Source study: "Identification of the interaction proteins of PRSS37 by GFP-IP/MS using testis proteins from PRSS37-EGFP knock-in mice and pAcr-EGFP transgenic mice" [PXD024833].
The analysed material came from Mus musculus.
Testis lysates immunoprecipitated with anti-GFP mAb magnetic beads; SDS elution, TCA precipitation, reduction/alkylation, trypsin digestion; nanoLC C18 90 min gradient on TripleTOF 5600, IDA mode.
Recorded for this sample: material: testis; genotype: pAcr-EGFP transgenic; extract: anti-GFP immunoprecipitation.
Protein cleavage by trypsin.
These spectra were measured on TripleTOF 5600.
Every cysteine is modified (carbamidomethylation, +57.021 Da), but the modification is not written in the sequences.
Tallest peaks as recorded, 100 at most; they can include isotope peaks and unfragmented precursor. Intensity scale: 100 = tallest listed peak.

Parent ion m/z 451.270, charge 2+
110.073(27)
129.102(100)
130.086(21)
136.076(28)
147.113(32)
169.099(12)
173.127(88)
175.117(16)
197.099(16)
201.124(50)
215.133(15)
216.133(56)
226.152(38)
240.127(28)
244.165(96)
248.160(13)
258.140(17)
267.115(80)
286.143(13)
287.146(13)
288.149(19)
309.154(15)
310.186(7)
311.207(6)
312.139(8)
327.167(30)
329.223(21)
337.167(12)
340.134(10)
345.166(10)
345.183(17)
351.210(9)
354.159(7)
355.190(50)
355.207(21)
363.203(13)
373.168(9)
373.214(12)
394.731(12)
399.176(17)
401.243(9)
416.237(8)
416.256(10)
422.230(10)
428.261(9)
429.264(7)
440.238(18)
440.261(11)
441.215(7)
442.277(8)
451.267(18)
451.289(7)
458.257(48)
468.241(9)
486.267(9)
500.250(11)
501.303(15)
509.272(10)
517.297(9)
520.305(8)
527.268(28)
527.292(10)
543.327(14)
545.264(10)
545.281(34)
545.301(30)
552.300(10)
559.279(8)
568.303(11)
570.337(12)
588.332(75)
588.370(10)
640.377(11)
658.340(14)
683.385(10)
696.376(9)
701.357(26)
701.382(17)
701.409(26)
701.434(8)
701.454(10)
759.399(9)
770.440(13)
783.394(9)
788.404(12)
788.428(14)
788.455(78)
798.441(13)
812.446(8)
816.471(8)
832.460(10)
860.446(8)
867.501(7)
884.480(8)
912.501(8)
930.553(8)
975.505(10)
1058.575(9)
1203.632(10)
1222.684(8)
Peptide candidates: {"ISLSKEPK": "99%"}
Elemental formula: C40H72N10O13
Calculated monoisotopic mass: 900.5280 Da
Protein: Intraflagellar transport protein 80 homolog (Ift80, Q8K057)
Protein positions: 5-12
Fragment matches: 129.10 y1-18, 130.09 y1-17, 147.11 y1, 173.13 a2, 201.12 b2, 244.17 y2, 351.21 y6^2+, 373.21 y3, 394.73 y7^2+, 401.24 b4, 501.30 y4, 588.33 y5, 640.38 b6-18, 701.41 y6, 770.44 y7-18, 788.46 y7